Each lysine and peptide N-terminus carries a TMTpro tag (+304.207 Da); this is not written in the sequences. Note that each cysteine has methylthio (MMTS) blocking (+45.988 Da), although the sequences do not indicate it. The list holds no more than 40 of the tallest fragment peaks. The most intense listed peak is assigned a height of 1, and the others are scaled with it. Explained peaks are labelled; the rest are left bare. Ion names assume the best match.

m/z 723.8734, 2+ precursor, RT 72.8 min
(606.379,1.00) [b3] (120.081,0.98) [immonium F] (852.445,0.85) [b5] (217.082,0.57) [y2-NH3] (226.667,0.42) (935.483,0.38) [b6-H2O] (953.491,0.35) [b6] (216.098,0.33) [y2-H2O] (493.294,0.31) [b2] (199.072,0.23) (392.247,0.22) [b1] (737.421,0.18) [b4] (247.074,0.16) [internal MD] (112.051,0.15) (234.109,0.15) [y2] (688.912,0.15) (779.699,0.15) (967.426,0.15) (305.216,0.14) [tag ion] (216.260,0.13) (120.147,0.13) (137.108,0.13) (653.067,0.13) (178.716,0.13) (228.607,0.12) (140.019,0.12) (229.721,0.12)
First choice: STLMDTLFNT [confident, 99%]
Modifications: only the fixed ones
Formula: C57[13C]7H104N12[15N]2O21S
Calculated mass: 1445.7397 Da
Error: -5.1 ppm
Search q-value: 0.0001

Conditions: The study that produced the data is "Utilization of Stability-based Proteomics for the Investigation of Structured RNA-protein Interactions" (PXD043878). Species of origin: Homo sapiens. Cleaved with trypsin. The mass spectrometer used was Orbitrap Exploris 480, with HCD as the fragmentation method.